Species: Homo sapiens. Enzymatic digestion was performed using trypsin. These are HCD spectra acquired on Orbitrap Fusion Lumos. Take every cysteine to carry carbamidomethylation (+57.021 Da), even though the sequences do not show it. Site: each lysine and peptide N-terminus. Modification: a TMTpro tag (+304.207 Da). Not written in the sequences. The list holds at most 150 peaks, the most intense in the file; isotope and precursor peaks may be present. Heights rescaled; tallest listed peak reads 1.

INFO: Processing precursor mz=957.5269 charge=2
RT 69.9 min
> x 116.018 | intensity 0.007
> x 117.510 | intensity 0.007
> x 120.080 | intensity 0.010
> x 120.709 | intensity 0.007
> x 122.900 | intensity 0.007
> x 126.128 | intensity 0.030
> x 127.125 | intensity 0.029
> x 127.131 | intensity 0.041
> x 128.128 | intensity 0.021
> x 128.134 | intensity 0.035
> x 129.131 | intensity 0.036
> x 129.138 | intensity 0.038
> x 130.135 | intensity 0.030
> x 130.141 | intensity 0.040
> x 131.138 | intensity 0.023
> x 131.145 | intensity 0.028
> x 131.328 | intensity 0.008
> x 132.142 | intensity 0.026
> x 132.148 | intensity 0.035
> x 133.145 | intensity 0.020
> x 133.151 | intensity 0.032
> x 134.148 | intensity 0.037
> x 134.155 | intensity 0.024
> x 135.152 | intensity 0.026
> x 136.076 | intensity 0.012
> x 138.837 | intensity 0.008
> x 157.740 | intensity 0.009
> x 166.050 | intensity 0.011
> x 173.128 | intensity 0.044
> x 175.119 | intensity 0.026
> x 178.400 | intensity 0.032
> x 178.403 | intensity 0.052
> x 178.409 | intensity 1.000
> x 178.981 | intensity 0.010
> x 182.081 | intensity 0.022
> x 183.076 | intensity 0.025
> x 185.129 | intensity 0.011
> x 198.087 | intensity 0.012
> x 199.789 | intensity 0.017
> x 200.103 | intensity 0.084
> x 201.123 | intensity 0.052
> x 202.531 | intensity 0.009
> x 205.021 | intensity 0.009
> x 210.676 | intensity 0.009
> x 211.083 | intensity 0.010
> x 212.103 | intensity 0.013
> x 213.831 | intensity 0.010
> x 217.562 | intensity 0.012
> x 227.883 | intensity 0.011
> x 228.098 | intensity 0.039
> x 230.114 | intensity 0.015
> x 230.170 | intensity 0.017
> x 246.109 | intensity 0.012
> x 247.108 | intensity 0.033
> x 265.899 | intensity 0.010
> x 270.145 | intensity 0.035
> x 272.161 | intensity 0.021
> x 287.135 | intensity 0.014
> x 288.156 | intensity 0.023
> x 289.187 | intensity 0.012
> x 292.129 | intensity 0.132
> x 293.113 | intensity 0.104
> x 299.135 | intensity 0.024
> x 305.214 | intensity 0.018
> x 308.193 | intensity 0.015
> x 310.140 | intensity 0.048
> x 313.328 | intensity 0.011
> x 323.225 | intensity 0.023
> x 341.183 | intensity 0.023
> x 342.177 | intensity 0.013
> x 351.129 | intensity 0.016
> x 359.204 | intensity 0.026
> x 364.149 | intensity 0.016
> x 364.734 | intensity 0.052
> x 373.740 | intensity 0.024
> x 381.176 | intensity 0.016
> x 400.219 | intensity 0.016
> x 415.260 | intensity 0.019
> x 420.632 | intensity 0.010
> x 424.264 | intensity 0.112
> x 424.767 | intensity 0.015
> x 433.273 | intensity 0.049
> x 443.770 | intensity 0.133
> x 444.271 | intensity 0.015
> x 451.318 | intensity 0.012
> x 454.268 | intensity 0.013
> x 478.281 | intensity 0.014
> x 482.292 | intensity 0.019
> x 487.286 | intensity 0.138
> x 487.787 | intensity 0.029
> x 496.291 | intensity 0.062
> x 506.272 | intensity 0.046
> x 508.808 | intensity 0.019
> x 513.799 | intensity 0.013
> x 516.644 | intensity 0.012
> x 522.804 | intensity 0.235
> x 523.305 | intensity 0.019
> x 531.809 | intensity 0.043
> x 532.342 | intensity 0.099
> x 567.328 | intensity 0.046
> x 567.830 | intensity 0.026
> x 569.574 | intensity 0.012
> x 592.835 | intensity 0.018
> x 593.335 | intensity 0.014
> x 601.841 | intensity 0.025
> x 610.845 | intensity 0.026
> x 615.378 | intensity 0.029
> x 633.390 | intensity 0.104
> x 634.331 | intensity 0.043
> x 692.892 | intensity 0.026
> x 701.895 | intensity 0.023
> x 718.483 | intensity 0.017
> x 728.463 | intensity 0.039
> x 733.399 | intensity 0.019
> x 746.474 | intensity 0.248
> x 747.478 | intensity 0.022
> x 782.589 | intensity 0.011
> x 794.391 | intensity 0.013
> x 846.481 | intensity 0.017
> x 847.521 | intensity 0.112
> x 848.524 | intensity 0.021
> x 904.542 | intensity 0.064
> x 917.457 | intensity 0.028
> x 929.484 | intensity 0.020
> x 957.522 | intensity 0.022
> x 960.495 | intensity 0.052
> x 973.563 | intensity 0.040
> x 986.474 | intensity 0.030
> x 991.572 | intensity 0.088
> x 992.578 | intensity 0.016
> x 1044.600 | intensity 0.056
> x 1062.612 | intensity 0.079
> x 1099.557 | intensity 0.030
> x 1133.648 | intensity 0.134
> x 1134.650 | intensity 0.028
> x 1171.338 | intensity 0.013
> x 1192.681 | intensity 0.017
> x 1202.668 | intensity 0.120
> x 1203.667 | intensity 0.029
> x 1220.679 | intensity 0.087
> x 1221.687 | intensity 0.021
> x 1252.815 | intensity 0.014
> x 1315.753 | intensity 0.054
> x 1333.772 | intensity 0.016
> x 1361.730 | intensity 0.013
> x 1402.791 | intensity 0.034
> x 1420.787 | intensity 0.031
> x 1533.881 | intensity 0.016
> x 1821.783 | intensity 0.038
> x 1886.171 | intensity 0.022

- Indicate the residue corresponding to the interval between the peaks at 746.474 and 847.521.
  The spacing of 101.047 matches threonine (T), whose residue mass is 101.048.

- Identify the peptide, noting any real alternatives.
  QVTITGSAASISLAQY
Reliability: almost certain
Also possible: none in contention

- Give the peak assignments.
  182.081 y1 +Y, 310.140 y2 +Q, 381.176 y3 +A, 433.273 b1 +Q, 532.342 b2 +V, 633.390 b3 +T, 746.474 b4 +I, 847.521 b5 +T, 904.542 b6 +G, 991.572 b7 +S, 1062.612 b8 +A, 1133.648 b9 +A, 1220.679 b10 +S, 1333.772 b11 +I, 1420.787 b12 +S, 1533.881 b13 +L, 292.129 y2-18, 293.113 y2-17, 364.149 y3-17, 615.378 b3-18, 728.463 b4-18, 973.563 b7-18, 1044.600 b8-18, 1202.668 b10-18, 1315.753 b11-18, 1402.791 b12-18, 718.483 a4, 1192.681 a10, 957.522 precursor^2, 212.103 internal-SAA-18, 228.098 internal-TGS-18, 230.114 internal-SAA, 246.109 internal-TGS, 270.145 internal-SIS-18, 272.161 internal-ITG, 287.135 internal-GSAA, 288.156 internal-SIS, 400.219 internal-SLAQ, 136.076 imm. Y, 305.214 intact tag, 126.128 reporter ion, 127.125 reporter ion, 127.131 reporter ion, 128.128 reporter ion, 128.134 reporter ion, 129.131 reporter ion, 129.138 reporter ion, 130.135 reporter ion, 130.141 reporter ion, 131.138 reporter ion, 131.145 reporter ion, 132.142 reporter ion, 132.148 reporter ion, 133.145 reporter ion, 133.151 reporter ion, 134.148 reporter ion, 134.155 reporter ion, 135.152 reporter ion, 747.478 b4 isotope, 848.524 b5 isotope, 992.578 b7 isotope, 1134.650 b9 isotope, 1203.667 b10-18 isotope, 1221.687 b10 isotope

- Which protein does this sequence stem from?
  Poly(rC)-binding protein 1 (PCBP1, Q15365), residues 326 to 341; the same sequence is also encoded elsewhere (other genes: 1).

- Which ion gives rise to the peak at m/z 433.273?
  The peak at m/z 433.273 belongs to b1, i.e. the first residue (Q), charge 1+.

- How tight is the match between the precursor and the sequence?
  Taking 957.5288 as the calculated m/z, the error equals -2.0 ppm.